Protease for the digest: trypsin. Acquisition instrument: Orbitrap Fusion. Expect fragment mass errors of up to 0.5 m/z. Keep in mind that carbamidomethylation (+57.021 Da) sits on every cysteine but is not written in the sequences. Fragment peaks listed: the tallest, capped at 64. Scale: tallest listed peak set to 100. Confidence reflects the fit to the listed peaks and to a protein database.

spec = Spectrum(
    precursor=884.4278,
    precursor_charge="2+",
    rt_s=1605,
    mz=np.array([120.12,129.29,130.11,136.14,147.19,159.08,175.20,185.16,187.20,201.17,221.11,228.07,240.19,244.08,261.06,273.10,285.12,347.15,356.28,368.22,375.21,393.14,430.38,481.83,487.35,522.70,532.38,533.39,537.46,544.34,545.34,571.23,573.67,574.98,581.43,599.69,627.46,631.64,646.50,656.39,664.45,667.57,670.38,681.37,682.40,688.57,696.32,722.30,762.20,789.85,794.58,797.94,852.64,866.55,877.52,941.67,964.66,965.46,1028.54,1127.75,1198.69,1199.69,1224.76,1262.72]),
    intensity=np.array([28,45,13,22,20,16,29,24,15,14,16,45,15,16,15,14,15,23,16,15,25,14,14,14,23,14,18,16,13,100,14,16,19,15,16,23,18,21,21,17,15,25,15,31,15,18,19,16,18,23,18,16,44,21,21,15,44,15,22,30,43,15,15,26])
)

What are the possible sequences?
GSTFIAYSM[+15.9949]IHPGSGAR - 0.99

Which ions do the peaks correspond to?
- y6, 544.34
- b3-H2O or y2-H2O, 228.07
- y7, 681.37
- y1, 175.20
- immonium F, 120.12
- y12, 1262.72
- b4-H2O, 375.21
- immonium Y, 136.14
- y10, 1028.54
- y8, 794.58
- y13++, 688.57
- b7-H2O, 722.30
- b11, 1224.76
- y7 isotope, 682.40
- y3-H2O, 285.12
- y6 isotope, 545.34
- b4, 393.14

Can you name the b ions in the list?
b4 and b11.